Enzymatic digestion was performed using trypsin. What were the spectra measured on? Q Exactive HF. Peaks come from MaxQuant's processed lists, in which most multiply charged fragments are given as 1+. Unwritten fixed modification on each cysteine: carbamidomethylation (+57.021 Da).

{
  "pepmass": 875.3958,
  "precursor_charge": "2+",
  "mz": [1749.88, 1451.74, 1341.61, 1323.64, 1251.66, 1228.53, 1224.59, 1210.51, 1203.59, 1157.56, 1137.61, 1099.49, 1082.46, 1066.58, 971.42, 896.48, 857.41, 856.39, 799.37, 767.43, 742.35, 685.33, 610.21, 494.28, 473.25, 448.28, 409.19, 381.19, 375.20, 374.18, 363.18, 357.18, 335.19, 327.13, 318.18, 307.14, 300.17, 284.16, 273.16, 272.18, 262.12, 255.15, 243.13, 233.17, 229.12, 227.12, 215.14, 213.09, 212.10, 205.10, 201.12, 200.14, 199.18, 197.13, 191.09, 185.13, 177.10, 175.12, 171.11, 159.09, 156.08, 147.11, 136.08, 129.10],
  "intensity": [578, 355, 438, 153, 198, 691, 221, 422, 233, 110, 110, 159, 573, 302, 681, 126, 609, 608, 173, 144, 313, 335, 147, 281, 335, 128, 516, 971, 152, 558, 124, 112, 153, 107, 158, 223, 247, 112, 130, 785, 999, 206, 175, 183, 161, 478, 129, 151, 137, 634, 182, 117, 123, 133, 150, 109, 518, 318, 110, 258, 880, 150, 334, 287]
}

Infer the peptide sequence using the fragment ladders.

With m/z 875.3958 and charge 2+, the precursor has a neutral mass of 1748.777 Da.

Starting from water plus a proton (19.018), the y series reads from the C-terminus:
y1 156.08: +137.06 = H
y2 227.12: +71.04 = A
y3 374.18: +147.06 = F
y4 473.25: +99.07 = V
y6 685.33: +212.08 = perhaps D + P (order unknown)
y7 742.35: +57.02 = G
y8 799.37: +57.02 = G
y9 856.39: +57.02 = G
y10 971.42: +115.03 = D
y11 1099.49: +128.07 = Q
y12 1228.53: +129.04 = E
y13 1341.61: +113.08 = L/I
MH+ exceeds the last y ion by 408.17, corresponding to a gap that this step does not resolve

b series | from N-terminus | start H+ (1.007):
b2 205.10: +204.09 = perhaps F + G (order unknown)
b3 262.12: +57.02 = G
b4 409.19: +147.07 = F

That gives <204.09>GFLEQDGGG<212.08>VFAH; these steps do not settle the rest. L = Leu or Ile.

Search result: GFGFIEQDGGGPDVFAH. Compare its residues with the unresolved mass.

204.09 Da is GF, whose residues add up to 204.090.
212.08 Da is PD, whose residues add up to 212.080.
Peptide mass: 1748.779 Da (calculated).

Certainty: high
Ions assigned:
262.12  b3
381.19  a4
156.08  y1
1228.53  y12
971.42  y10
205.10  b2
856.39  y9
1082.46  y11-NH3
374.18  y3
177.10  a2
409.19  b4
227.12  y2
1341.61  y13
1210.51  y12-H2O
685.33  y6
473.25  y4
742.35  y7
243.13  IE internal
799.37  y8
1099.49  y11
318.18  GFI internal
213.09  PD internal
212.10  GGP internal
215.14  IE-CO internal
327.13  GGPD internal